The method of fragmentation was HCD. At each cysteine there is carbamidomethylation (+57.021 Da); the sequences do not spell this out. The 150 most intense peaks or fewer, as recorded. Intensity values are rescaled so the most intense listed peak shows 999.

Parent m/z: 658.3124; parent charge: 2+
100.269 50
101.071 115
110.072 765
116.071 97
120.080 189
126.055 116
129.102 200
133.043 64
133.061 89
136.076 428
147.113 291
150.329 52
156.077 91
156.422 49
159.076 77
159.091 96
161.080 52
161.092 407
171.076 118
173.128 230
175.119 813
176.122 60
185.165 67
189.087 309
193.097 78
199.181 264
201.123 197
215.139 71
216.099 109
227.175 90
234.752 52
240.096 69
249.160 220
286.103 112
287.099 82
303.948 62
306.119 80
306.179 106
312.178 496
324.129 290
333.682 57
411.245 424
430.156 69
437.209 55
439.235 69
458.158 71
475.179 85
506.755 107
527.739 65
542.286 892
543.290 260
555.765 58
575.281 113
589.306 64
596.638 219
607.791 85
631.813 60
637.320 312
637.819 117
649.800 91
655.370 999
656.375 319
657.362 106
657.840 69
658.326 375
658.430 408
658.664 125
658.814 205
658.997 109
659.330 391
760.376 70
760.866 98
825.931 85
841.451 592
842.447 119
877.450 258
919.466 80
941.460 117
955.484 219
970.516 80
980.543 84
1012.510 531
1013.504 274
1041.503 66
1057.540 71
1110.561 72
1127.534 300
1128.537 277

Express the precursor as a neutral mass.
1314.610 Da, the result of (m/z minus 1.00728) times 2.

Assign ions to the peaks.
m/z 110.072: imm. H
m/z 159.091: imm. W
m/z 161.092: a2
m/z 171.076: b2-H2O
m/z 175.119: y1
m/z 176.122: y1 13C
m/z 189.087: b2
m/z 286.103: b3-H2O
m/z 287.099: internal DGN
m/z 312.178: y2
m/z 411.245: y3
m/z 458.158: b5-NH3
m/z 475.179: b5
m/z 506.755: y8^2+
m/z 542.286: y4
m/z 543.290: y4 13C
m/z 555.765: y9-NH3^2+
m/z 607.791: y10^2+
m/z 649.800: prec-NH3^2+
m/z 655.370: y5
m/z 656.375: y5 13C
m/z 841.451: y6
m/z 842.447: y6 13C
m/z 955.484: y7
m/z 1012.510: y8
m/z 1127.534: y9
m/z 1128.537: y9 13C

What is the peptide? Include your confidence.
TSDGNWLMVHR
Certainty: very high, 99%

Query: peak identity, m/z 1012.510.
mz=1012.510; ion=y8; description=the last 8 residues (GNWLMVHR), charge 1+